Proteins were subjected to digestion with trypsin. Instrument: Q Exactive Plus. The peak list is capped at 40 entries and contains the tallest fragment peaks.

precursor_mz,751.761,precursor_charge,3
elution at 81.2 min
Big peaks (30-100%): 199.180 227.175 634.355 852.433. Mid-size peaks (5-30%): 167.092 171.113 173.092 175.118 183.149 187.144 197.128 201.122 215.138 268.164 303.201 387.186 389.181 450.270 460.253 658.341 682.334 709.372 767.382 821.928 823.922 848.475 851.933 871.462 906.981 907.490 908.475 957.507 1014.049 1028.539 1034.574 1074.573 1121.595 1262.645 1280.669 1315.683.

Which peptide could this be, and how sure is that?
LLITAVDVLH(+57.02)SWTIPSFGVK - 90%

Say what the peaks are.
ion	m/z
internal AV	171.113
internal TA	173.092
internal IT-CO	187.144
internal IT-H2O	197.128
a(2)+	199.180
internal IT	215.138
b(2)+	227.175
y(3)+	303.201
internal TAVD	387.186
internal PSFG	389.181
y(4)+	450.270
y(6)+	634.355
y(11)++	658.341
y(14)++	821.928
y(15)++	871.462
y(16)++	906.981
y(16)++ isotope	907.490
y(17)++	957.507
y(18)++	1014.049
y(10)+	1121.595
y(11)+	1315.683

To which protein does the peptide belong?
Cytochrome c oxidase subunit 2 (cox2, F1DGM7), residues 190 to 209.

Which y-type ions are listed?
y3, y4, y6, y10, y11, y14, y15, y16, y17 and y18.

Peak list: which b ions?
b2.

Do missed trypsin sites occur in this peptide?
No missed cleavages.